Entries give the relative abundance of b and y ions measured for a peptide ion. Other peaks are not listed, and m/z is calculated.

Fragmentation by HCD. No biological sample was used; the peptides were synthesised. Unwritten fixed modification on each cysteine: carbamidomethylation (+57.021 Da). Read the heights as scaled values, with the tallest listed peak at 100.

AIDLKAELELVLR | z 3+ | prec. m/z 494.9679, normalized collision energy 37
175.119: 33 y1;
185.128: 20 b2;
288.203: 14 y2;
387.271: 36 y3;
500.355: 59 y4;
535.832: 25 y9++;
629.398: 31 y5;
649.888: 6 y11++;
741.414: 5 b7;
742.482: 25 y6;
871.525: 48 y7;
942.562: 100 y8;
1070.657: 13 y9

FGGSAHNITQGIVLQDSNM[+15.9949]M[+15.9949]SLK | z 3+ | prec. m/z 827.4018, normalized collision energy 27
147.113: 14 y1;
205.097: 2 b2;
260.197: 5 y2;
347.229: 9 y3;
443.214: 2 b9++;
479.204: 2 y8++;
494.264: 7 y4;
507.244: 6 b10++;
535.754: 100 b11++;
543.234: 16 y9++;
557.247: 4 b6;
592.296: 70 b12++;
599.776: 24 y10++;
641.300: 10 y5;
641.831: 51 b13++;
649.310: 10 y11++;
671.290: 6 b7;
698.373: 7 b14++;
705.852: 3 y12++;
755.343: 11 y6;
762.402: 2 b15++;
784.374: 20 b8;
819.915: 3 b16++;
842.375: 33 y7;
885.421: 12 b9;
957.402: 67 y8;
993.971: 2 b19++;
1013.480: 15 b10;
1070.501: 53 b11;
1085.460: 60 y9;
1167.546: 3 b22++;
1183.585: 48 b12;
1198.544: 46 y10;
1282.654: 33 b13;
1297.613: 20 y11;
1395.738: 10 b14;
1467.718: 2 y13;
1523.797: 1 b15

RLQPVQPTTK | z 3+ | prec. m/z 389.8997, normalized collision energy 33
147.113: 18 y1;
175.108: 2 y3++;
199.629: 5 b3++;
223.634: 2 y4++;
248.160: 14 y2;
270.192: 20 b2;
349.208: 9 y3;
398.251: 100 b3;
446.261: 21 y4;
495.304: 1 b4;
574.320: 2 y5;
594.372: 14 b5;
673.388: 2 y6;
722.431: 2 b6;
770.441: 2 y7

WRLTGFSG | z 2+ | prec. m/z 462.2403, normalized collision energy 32
163.071: 100 y2;
310.140: 3 y3;
343.188: 14 b2;
424.724: 3 b7++;
456.272: 4 b3;
557.319: 10 b4;
614.341: 69 b5;
737.394: 6 y7;
761.409: 95 b6;
848.441: 3 b7

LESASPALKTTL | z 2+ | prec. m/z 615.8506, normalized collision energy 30
132.102: 6 y1;
233.150: 11 y2;
243.134: 96 b2;
330.166: 28 b3;
334.197: 4 y3;
372.237: 19 y7++;
401.203: 6 b4;
415.753: 8 y8++;
462.292: 31 y4;
488.235: 13 b5;
550.303: 3 b11++;
559.309: 2 y11++;
575.376: 14 y5;
646.413: 5 y6;
656.325: 4 b7;
743.466: 100 y7;
769.409: 5 b8;
830.498: 35 y8;
901.535: 13 y9;
988.567: 64 y10;
998.552: 7 b10;
1099.599: 6 b11;
1117.610: 9 y11

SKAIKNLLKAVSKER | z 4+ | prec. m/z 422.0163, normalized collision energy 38
175.119: 74 y1;
216.134: 32 b2;
216.632: 2 y3++;
260.148: 8 y4++;
287.171: 22 b3;
304.162: 32 y2;
309.682: 6 y5++;
321.700: 1 b6++;
345.201: 5 y6++;
400.255: 11 b4;
409.248: 30 y7++;
429.270: 5 y11+++;
432.257: 27 y3;
461.301: 1 b13+++;
465.790: 17 y8++;
490.644: 2 y13+++;
519.289: 100 y4;
522.332: 11 y9++;
528.350: 3 b5;
534.350: 1 b10++;
579.354: 15 y10++;
618.357: 58 y5;
642.393: 1 b6;
643.401: 21 y11++;
689.394: 98 y6;
755.477: 2 b7;
817.489: 39 y7;
868.561: 2 b8;
930.573: 16 y8;
1043.657: 4 y9;
1157.700: 4 y10

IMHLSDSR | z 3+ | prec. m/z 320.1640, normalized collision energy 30
175.119: 18 y1;
262.151: 100 y2;
349.171: 1 b6++;
357.680: 33 y6++;
377.178: 6 y3;
382.191: 13 b3;
423.200: 4 y7++;
464.210: 30 y4;
577.294: 62 y5;
714.353: 11 y6